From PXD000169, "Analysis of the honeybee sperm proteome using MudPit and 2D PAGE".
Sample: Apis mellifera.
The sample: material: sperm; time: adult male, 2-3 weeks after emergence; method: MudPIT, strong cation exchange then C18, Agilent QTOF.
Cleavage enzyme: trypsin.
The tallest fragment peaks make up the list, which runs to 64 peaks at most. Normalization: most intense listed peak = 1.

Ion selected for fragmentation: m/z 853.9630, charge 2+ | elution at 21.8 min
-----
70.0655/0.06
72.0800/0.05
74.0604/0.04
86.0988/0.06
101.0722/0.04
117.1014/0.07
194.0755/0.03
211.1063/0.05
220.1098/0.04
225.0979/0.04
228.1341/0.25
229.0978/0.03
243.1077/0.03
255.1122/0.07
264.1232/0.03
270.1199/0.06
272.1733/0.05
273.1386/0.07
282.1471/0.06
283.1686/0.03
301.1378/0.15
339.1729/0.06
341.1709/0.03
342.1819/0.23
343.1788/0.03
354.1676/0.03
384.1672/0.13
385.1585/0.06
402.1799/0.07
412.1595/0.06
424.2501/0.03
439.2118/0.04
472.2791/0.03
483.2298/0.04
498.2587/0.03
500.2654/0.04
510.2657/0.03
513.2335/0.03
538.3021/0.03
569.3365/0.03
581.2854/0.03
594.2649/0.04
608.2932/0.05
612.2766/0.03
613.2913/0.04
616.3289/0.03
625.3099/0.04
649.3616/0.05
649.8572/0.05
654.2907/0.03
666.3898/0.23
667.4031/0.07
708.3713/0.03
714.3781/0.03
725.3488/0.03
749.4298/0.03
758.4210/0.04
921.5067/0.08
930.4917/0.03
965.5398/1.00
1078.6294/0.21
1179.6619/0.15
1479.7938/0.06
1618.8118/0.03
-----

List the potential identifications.
1) VQNWTLPTTPPSLPR (near certain, 99%)

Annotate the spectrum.
70.07  immonium P
72.08  immonium V
74.06  immonium T
86.10  immonium L/I
101.07  immonium Q
211.11  b2-NH3+
228.13  b2+
243.11  internal-QN
272.17  y2+
282.15  internal-PPS
342.18  b3+
343.18  b3+ iso1
384.17  internal-NWT-H2O
402.18  internal-NWT
472.28  y4+
569.34  y5+
581.29  internal-PTTPPS
612.28  b5-NH3+
649.36  y6-NH3+
666.39  y6+
667.40  y6+ iso1
725.35  b6-NH3+
749.43  y7-H2O+
965.54  y9+
1078.63  y10+
1179.66  y11+
1479.79  y13+

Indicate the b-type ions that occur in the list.
b2 and b3.